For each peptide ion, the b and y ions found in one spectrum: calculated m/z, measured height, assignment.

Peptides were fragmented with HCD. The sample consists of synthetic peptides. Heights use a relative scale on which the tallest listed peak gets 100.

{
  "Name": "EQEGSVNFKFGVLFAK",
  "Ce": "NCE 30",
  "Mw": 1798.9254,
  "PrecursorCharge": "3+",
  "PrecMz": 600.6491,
  "mass": [147.113, 218.150, 258.108, 365.218, 444.173, 455.281, 478.302, 528.816, 585.837, 634.392, 635.371, 678.887, 707.398, 771.919, 781.461, 827.417, 909.556, 1056.624, 1170.667],
  "h": [30, 18, 10, 18, 4, 8, 15, 14, 38, 23, 32, 20, 100, 65, 41, 17, 14, 7, 8],
  "assignment": ["y1", "y2", "b2", "y3", "b4", "y8²⁺", "y4", "y9²⁺", "y10²⁺", "y6", "y11²⁺", "y12²⁺", "y13²⁺", "y14²⁺", "y7", "b15²⁺", "y8", "y9", "y10"]
}

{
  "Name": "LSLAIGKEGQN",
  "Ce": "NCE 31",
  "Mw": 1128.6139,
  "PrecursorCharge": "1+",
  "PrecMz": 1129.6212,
  "mass": [201.123, 314.207, 385.245, 447.183, 498.329, 555.350, 575.278, 632.300, 683.445, 745.384, 812.488, 816.421, 869.509, 929.505, 997.568, 1016.537],
  "h": [4, 14, 73, 4, 16, 5, 30, 100, 10, 33, 58, 19, 17, 9, 25, 5],
  "assignment": ["b2", "b3", "b4", "y4", "b5", "b6", "y5", "y6", "b7", "y7", "b8", "y8", "b9", "y9", "b10", "y10"]
}

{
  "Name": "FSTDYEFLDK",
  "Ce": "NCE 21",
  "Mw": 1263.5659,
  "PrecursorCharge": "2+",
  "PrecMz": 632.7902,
  "mass": [147.113, 235.108, 262.140, 336.155, 375.224, 407.703, 451.182, 465.216, 515.740, 522.292, 559.256, 614.246, 651.335, 743.288, 814.398, 890.357, 929.425, 1003.441, 1030.473, 1117.505],
  "h": [8, 100, 19, 3, 9, 1, 15, 2, 32, 15, 8, 5, 18, 3, 25, 2, 27, 2, 82, 31],
  "assignment": ["y1", "b2", "y2", "b3", "y3", "y6²⁺", "b4", "y7²⁺", "y8²⁺", "y4", "y9²⁺", "b5", "y5", "b6", "y6", "b7", "y7", "b8", "y8", "y9"]
}

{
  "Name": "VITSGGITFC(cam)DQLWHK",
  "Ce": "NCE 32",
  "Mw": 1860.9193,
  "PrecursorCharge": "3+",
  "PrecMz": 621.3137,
  "mass": [147.113, 213.160, 284.172, 314.207, 470.251, 493.729, 567.263, 583.335, 617.787, 674.329, 702.840, 711.394, 731.351, 774.867, 825.391, 826.421, 881.933, 986.451, 1133.520, 1234.567, 1347.651, 1404.673, 1461.694],
  "h": [20, 61, 39, 7, 37, 8, 17, 13, 36, 6, 10, 21, 40, 28, 53, 28, 5, 56, 57, 100, 6, 4, 8],
  "assignment": ["y1", "b2", "y2", "b3", "y3", "y7²⁺", "y8²⁺", "y4", "y9²⁺", "y10²⁺", "y11²⁺", "y5", "y12²⁺", "y13²⁺", "y14²⁺", "y6", "y15²⁺", "y7", "y8", "y9", "y10", "y11", "y12"]
}

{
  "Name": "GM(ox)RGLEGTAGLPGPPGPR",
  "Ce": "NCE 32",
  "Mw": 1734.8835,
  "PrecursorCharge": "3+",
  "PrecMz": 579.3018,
  "mass": [175.119, 213.627, 262.153, 290.664, 329.193, 339.190, 361.165, 395.732, 409.695, 418.187, 426.246, 445.213, 473.724, 523.299, 530.266, 531.271, 580.320, 660.313, 677.373, 717.335, 766.421, 790.457, 818.383, 847.478, 889.420, 918.516, 946.441, 1059.525],
  "h": [1, 1, 19, 1, 1, 35, 1, 1, 1, 1, 7, 1, 3, 9, 1, 1, 15, 5, 100, 2, 1, 1, 2, 7, 2, 2, 28, 11],
  "assignment": ["y1", "y4²⁺", "y5²⁺", "y6²⁺", "y3", "y7²⁺", "b3", "y8²⁺", "b8²⁺", "b4", "y4", "b9²⁺", "b10²⁺", "y5", "b11²⁺", "b5", "y6", "b6", "y7", "b7", "y16²⁺", "y8", "b8", "y9", "b9", "y10", "b10", "b11"]
}

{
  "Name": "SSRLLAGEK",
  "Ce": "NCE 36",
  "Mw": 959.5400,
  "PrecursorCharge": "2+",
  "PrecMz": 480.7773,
  "mass": [147.113, 331.172, 333.177, 404.214, 444.257, 557.341, 628.378, 685.399, 814.442],
  "h": [100, 9, 7, 11, 7, 22, 27, 71, 38],
  "assignment": ["y1", "b3", "y3", "y4", "b4", "b5", "b6", "b7", "b8"]
}

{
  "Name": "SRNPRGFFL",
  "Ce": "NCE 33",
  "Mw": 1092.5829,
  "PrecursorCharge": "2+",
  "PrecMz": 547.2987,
  "mass": [132.102, 244.140, 279.170, 306.172, 334.683, 358.183, 408.217, 481.751, 503.783, 611.337, 639.361, 736.414, 850.457],
  "h": [27, 26, 56, 51, 11, 44, 20, 34, 9, 4, 7, 91, 100],
  "assignment": ["y1", "b2", "y2", "b5²⁺", "b6²⁺", "b3", "b7²⁺", "b8²⁺", "y8²⁺", "b5", "y5", "y6", "y7"]
}